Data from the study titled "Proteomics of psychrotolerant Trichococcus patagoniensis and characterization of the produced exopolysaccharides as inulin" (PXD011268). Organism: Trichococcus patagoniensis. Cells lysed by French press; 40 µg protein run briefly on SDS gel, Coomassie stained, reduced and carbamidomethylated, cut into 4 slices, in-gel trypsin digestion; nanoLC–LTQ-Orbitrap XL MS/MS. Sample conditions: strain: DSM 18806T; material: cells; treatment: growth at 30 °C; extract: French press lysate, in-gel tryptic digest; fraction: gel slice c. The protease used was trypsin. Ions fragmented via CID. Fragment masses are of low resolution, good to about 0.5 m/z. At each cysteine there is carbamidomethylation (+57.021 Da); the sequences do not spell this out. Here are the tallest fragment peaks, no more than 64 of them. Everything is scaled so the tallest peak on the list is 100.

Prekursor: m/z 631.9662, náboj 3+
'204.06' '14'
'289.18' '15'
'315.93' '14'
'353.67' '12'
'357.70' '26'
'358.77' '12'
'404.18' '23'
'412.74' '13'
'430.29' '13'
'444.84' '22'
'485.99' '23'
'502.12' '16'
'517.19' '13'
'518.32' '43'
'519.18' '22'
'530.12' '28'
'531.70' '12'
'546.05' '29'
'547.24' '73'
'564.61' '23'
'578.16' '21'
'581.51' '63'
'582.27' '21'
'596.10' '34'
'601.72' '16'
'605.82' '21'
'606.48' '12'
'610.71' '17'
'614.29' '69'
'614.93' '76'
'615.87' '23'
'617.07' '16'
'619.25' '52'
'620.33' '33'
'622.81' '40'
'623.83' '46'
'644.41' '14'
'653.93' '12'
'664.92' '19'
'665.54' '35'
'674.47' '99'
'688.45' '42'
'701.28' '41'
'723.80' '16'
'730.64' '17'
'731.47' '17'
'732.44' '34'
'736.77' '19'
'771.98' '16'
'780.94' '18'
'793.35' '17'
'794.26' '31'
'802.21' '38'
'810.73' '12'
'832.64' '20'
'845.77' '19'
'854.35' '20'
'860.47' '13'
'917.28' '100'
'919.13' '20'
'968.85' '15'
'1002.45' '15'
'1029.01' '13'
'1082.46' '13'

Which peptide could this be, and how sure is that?
ADFNVPM(+15.99)KDGAITNDNR [0.99]

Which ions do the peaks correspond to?
289.18 is y2, 404.18 is y3, 518.32 is y4, 547.24 is b5, 581.51 is b11++, 619.25 is y5, 644.41 is b6, 674.47 is y12++, 723.80 is y13++, 732.44 is y6, 771.98 is y14-H2O++, 780.94 is y14++, 854.35 is y15++, 860.47 is y8 or b16++

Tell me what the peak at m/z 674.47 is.
What appears at m/z 674.47 is y12++, namely the last 12 residues (PMKDGAITNDNR), charge 2+.

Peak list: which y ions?
y2, y3, y4, y5, y6, y12, y13, y14 and y15.

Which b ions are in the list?
b5, b6 and b11.